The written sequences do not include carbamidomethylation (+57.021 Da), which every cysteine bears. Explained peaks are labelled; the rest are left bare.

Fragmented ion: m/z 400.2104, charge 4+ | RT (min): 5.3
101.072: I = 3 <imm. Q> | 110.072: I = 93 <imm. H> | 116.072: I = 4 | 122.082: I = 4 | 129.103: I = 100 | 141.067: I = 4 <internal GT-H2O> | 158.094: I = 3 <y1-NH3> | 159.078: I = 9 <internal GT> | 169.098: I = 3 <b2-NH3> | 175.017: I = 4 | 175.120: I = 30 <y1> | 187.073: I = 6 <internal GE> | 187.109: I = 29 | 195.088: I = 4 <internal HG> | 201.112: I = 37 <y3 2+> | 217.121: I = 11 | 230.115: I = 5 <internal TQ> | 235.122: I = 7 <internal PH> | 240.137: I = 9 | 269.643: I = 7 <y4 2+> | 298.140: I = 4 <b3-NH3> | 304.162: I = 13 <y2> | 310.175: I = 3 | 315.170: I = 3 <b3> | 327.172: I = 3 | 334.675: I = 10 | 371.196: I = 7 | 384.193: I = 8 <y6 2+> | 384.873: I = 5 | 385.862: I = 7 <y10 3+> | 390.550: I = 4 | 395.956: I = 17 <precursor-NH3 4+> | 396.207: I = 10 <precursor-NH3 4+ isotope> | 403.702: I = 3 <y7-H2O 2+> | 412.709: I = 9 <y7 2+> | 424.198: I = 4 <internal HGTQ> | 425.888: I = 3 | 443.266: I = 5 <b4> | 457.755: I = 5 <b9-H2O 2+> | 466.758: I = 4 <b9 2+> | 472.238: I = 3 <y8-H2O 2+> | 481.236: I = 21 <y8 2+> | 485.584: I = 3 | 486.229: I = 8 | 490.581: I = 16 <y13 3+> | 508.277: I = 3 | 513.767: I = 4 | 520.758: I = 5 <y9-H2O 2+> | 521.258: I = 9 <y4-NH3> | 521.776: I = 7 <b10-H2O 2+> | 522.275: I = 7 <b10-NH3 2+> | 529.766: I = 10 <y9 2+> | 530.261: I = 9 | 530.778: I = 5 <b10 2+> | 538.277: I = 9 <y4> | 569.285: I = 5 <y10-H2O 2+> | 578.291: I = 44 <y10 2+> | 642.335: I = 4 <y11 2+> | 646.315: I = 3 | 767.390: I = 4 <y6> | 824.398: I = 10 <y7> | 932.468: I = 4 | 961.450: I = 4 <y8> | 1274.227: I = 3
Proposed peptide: KGEKPPHGTQHPER [0.99]
Modified residues: none | Monoisotopic mass: 1596.8121 Da | Mass error: +0.3 ppm | Intensity explained: 67% | Cleavages seen: 12 of 13 | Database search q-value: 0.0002 | Neutral mass: 1596.812 Da

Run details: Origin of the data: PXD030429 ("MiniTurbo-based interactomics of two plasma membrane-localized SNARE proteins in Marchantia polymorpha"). Sample from Marchantia polymorpha. The peptides come from proteins digested with trypsin. MS/MS on Q Exactive, fragmentation by HCD.